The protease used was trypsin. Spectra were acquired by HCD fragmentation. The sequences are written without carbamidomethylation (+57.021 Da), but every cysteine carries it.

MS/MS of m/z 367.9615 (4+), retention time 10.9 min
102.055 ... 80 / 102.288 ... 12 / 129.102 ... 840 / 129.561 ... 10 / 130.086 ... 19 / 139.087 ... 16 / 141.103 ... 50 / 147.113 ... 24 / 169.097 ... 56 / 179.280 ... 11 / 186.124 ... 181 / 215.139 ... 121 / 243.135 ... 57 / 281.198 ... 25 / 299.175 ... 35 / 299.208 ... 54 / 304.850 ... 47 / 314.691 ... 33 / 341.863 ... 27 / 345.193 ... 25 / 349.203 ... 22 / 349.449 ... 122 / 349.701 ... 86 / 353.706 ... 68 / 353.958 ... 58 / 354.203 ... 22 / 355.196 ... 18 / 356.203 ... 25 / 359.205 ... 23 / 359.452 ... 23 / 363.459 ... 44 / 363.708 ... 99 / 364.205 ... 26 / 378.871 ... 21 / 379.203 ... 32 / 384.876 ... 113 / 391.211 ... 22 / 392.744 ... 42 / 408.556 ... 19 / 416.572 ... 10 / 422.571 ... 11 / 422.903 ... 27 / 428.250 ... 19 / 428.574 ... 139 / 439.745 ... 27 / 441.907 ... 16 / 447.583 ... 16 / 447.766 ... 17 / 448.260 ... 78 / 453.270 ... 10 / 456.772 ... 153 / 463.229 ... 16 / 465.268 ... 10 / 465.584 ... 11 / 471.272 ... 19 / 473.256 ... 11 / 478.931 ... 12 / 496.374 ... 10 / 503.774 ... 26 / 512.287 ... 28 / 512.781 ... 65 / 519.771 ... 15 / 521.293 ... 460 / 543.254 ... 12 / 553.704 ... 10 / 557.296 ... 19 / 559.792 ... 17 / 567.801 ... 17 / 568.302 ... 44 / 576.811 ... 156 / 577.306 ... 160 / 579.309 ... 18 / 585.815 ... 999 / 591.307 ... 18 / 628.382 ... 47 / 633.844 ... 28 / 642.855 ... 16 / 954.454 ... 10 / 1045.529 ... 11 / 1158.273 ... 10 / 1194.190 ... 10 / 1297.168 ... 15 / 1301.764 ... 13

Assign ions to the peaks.
imm. E = 102.055; y1-18 = 129.102; y1-17 = 130.086; b3-18^2 = 141.103; y1 = 147.113; b2-17 = 169.097; b2 = 186.124; int(LE-28) = 215.139; int(LE) = 243.135; b3-18 = 281.198; b3 = 299.208; y7^3 = 304.850; y5^2 = 314.691; y11^4 = 353.706; y11^4 13C = 353.958; p-18^4 = 363.459; p-17^4 = 363.708; y6^2 = 392.744; b10^3 = 408.556; b4 = 428.250; y10^3 = 428.574; y7-18^2 = 447.766; y7-17^2 = 448.260; y7^2 = 456.772; y11^3 = 471.272; y8-18^2 = 512.287; y8-17^2 = 512.781; y8^2 = 521.293; int(EEQR) = 543.254; b5 = 557.296; y9-18^2 = 576.811; y9-17^2 = 577.306; y9^2 = 585.815; y5 = 628.382; y10-17^2 = 633.844

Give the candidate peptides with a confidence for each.
GKLEEQRPERVK
Probability correct: 0.99